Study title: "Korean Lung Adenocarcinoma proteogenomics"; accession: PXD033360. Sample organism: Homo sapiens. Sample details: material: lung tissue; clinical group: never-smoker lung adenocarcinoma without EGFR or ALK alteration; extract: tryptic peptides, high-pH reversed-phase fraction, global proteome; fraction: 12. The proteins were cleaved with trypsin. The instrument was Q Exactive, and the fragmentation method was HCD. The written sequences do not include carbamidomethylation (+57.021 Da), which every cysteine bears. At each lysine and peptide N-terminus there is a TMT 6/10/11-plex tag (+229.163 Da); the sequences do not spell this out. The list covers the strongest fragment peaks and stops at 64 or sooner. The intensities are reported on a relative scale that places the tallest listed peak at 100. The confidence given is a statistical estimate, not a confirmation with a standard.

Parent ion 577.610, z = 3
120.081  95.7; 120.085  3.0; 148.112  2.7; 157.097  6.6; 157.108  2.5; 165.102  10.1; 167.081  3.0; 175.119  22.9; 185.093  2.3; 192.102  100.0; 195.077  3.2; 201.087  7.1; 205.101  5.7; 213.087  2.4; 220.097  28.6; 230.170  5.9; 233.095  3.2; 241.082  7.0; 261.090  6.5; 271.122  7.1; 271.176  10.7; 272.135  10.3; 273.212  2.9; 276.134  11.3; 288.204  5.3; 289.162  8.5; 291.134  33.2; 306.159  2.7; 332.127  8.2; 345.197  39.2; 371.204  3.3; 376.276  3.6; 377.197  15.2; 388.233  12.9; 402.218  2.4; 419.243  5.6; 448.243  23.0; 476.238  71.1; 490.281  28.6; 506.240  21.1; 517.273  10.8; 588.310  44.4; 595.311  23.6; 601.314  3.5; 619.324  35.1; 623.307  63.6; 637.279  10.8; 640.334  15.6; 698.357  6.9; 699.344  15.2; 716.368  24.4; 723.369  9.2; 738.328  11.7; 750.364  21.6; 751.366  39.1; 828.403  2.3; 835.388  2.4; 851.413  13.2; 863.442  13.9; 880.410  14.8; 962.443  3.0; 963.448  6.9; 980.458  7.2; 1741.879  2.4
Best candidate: DMFQETMEAMRI (prob. 99%)
Molecular formula: C70[13C]4H120N17[15N]O23S3 | Backbone bonds with an ion: 10 of 11 | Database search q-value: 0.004 | Observed mass: 1729.808 Da | Specificity: one end was not made by the enzyme | Stretches of unproven order: R11-I12
Marked peaks: 288.204 y(2) +RI; 419.243 y(3) +M; 490.281 y(4) +A; 619.324 y(5) +E; 750.364 y(6) +M; 851.413 y(7) +T; 980.458 y(8) +E; 345.197 b(1) +D; 476.238 b(2) +M; 623.307 b(3) +F; 751.366 b(4) +Q; 880.410 b(5) +E; 271.176 y(2)-17; 402.218 y(3)-17; 601.314 y(5)-18; 962.443 y(8)-18; 963.448 b(6)-18; 448.243 a(2); 595.311 a(3); 723.369 a(4); 201.087 int EA; 205.101 int TM-28; 233.095 int TM; 261.090 int ME; 276.134 int FQ; 332.127 int MEA; 120.081 immonium F; 230.170 cleaved tag